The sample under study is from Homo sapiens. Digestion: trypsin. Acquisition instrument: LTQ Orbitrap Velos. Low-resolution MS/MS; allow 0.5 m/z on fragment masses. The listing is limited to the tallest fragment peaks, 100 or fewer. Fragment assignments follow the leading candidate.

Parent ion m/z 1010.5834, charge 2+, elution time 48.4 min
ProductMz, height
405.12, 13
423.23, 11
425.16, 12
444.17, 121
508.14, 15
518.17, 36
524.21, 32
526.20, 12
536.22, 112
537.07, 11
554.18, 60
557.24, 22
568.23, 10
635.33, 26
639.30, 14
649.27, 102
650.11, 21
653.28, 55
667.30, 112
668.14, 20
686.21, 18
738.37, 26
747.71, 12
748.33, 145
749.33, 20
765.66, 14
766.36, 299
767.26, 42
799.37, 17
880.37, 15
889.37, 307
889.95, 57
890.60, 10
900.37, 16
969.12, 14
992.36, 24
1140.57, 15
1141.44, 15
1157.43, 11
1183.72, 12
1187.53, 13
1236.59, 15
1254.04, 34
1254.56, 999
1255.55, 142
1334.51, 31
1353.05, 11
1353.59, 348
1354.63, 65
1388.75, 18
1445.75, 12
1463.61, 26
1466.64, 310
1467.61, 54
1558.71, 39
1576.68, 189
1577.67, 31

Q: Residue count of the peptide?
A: A total of 18 residues.

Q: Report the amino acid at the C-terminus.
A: The residue is lysine (K).

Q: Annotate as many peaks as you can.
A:
- 444.17: y4
- 536.22: b5-18
- 537.07: b5-18 iso1
- 554.18: b5
- 557.24: y5
- 649.27: b6-18
- 650.11: b6-18 iso1
- 667.30: b6
- 668.14: b6 iso1
- 738.37: a7
- 748.33: b7-18
- 749.33: b7-18 iso1
- 766.36: b7
- 767.26: b7 iso1
- 799.37: y7
- 889.37: y16^2+
- 900.37: y8
- 992.36: b9
- 1254.56: y11
- 1255.55: y11 iso1
- 1334.51: b12
- 1353.59: y12
- 1354.63: y12 iso1
- 1463.61: b13
- 1466.64: y13
- 1467.61: y13 iso1
- 1558.71: b14-18
- 1576.68: b14
- 1577.67: b14 iso1

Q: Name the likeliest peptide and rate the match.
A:
1. ELPTIIVPEQTIEIPSIK: confident

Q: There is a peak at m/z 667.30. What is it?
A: The peak at m/z 667.30 is b6: the first 6 residues (ELPTII), charge 1+.